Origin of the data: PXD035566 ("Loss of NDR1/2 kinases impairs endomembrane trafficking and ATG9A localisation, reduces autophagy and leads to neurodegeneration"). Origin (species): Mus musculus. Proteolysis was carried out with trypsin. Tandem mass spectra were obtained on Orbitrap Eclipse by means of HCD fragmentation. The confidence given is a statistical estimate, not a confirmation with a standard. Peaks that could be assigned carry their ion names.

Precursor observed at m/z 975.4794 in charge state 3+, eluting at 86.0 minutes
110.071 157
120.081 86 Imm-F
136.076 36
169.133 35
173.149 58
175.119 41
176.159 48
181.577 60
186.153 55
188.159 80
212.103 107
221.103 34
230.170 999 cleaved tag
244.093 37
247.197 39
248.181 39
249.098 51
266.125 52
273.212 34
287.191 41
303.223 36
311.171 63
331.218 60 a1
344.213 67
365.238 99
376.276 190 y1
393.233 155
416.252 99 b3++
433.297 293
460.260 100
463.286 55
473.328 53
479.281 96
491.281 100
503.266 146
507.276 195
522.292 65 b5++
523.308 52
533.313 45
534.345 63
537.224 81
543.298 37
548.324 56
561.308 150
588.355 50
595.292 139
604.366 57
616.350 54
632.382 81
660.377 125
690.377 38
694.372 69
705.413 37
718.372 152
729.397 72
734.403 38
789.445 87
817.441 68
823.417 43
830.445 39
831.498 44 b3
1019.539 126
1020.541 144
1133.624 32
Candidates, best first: {"(+229.16)-EK(+229.16)DPDM(+15.99)FC(+57.02)DPFTSSTTTNK(+229.16)": 0.60}